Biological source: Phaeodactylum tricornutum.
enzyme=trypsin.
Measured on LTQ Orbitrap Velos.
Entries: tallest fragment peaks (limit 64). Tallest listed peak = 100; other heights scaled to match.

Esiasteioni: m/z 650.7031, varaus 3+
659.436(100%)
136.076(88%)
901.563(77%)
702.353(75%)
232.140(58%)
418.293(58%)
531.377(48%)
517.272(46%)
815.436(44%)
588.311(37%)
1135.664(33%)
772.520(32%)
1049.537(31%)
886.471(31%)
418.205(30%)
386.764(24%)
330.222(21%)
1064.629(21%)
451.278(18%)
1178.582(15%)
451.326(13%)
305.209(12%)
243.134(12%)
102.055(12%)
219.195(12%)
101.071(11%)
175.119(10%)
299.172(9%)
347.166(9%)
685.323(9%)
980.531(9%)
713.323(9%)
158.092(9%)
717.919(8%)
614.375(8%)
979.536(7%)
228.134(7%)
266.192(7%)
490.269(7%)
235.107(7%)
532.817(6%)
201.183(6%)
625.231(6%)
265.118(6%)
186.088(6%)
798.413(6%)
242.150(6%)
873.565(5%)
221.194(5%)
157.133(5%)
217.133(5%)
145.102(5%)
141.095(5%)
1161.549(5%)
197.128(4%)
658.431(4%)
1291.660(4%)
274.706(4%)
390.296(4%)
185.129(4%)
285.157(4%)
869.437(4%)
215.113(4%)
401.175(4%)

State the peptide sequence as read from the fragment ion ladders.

Precursor record: m/z 650.7031 | charge 3+ | neutral mass 1949.087 Da.

The y series goes from the C-terminus, and its starting value is water plus a proton (19.018):
y1 175.119: +156.101 = R
y2 232.140: +57.021 = G
y3 347.166: +115.026 = maybe D
y4 418.205: +71.039 = A
y5 517.272: +99.067 = V
y6 588.311: +71.039 = A
y7 702.353: +114.042 = N
y8 815.436: +113.083 = L/I
y9 886.471: +71.035 = A
y10 1049.537: +163.066 = Y
y11 1178.582: +129.045 = E
y12 1291.660: +113.078 = L/I
Going from the last y ion to the whole peptide (MH+): 658.43 = an unread stretch

Series: b; read from: N-terminus; start: a proton (1.007):
b1 418.293: +417.286 = L/I with the terminal +304.21
b2 531.377: +113.084 = L/I
b3 659.436: +128.059 = Q
b4 772.520: +113.084 = L/I
b5 901.563: +129.043 = E
b6 1064.629: +163.066 = Y
b7 1135.664: +71.035 = A

These singly charged ions give only part of the sequence: (itraq8)-LLQLEYALNAVA[gap 115.026]GR. I and L are not distinguished.

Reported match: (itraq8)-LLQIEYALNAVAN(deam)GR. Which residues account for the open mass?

The gap of 115.026 is N(deam), calculated 115.027.
Whole peptide: calculated 1949.089 Da, measured 1949.087.

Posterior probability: 99%
What each peak is: {"b3+": 659.44, "imm(Y)": 136.08, "b5+": 901.56, "y7+": 702.35, "y2+": 232.14, "b1+": 418.29, "b2+": 531.38, "y5+": 517.27, "y8+": 815.44, "y6+": 588.31, "b7+": 1135.66, "b4+": 772.52, "y10+": 1049.54, "y9+": 886.47, "y4+": 418.21, "b6+": 1064.63, "y11+": 1178.58, "int IE": 243.13, "imm(E)": 102.06, "imm(Q)": 101.07, "y1+": 175.12, "int ALN": 299.17, "y3+": 347.17, "y7-NH3+": 685.32, "y1-NH3+": 158.09, "int LN": 228.13, "int YA": 235.11, "int NA": 186.09, "y8-NH3+": 798.41, "int LQ": 242.15, "a5+": 873.57, "int AL-CO": 157.13, "y11-NH3+": 1161.55, "y12+": 1291.66, "a1+": 390.30, "int AL": 185.13, "int NAV": 285.16, "y9-NH3+": 869.44, "y2-NH3+": 215.11, "y4-NH3+": 401.18}